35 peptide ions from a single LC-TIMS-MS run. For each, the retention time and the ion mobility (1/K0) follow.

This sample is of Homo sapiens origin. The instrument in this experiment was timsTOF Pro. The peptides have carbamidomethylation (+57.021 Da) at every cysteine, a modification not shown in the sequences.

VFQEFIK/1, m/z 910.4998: 48.9 min, 1/K0 1.207
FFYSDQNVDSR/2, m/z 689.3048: 42.7 min, 1/K0 0.993
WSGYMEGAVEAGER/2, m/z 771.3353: 49.7 min, 1/K0 1.008
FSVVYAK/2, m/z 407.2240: 37.1 min, 1/K0 0.769
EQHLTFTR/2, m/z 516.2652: 24.7 min, 1/K0 0.852
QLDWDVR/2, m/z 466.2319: 45.4 min, 1/K0 0.833
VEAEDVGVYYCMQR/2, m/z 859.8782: 53.8 min, 1/K0 1.071
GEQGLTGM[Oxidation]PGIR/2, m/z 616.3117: 42.4 min, 1/K0 0.937
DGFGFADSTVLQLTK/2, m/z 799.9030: 85.7 min, 1/K0 1.069
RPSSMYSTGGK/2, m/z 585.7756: 9.2 min, 1/K0 0.880
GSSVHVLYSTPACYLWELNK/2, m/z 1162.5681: 77.9 min, 1/K0 1.261
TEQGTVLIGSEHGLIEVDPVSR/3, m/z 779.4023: 67.7 min, 1/K0 0.941
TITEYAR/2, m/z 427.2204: 23.4 min, 1/K0 0.800
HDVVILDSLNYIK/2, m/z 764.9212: 72.2 min, 1/K0 1.064
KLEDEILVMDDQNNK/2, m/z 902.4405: 53.5 min, 1/K0 1.104
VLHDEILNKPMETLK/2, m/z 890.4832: 48.5 min, 1/K0 1.174
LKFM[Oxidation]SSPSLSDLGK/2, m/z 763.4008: 64.9 min, 1/K0 1.059
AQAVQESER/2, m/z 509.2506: 4.0 min, 1/K0 0.834
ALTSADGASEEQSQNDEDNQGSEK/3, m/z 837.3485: 26.0 min, 1/K0 0.943
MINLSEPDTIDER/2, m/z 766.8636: 55.5 min, 1/K0 1.035
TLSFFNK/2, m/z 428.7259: 49.0 min, 1/K0 0.770
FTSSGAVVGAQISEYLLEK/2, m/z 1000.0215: 97.6 min, 1/K0 1.186
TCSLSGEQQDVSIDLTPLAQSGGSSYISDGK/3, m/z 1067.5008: 76.8 min, 1/K0 1.102
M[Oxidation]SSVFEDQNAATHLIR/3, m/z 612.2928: 51.2 min, 1/K0 0.892
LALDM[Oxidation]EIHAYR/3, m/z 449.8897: 46.2 min, 1/K0 0.779
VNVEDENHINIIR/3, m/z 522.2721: 44.2 min, 1/K0 0.849
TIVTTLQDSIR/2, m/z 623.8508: 59.6 min, 1/K0 0.972
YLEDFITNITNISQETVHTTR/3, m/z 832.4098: 89.9 min, 1/K0 1.044
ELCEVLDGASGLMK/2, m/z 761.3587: 70.8 min, 1/K0 1.029
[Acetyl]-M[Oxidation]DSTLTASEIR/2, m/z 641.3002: 48.5 min, 1/K0 0.985
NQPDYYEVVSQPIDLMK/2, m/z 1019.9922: 81.0 min, 1/K0 1.177
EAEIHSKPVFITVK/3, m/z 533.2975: 39.6 min, 1/K0 0.794
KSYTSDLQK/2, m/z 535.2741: 15.5 min, 1/K0 0.867
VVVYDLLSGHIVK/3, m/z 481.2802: 70.3 min, 1/K0 0.831
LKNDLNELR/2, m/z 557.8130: 29.0 min, 1/K0 0.911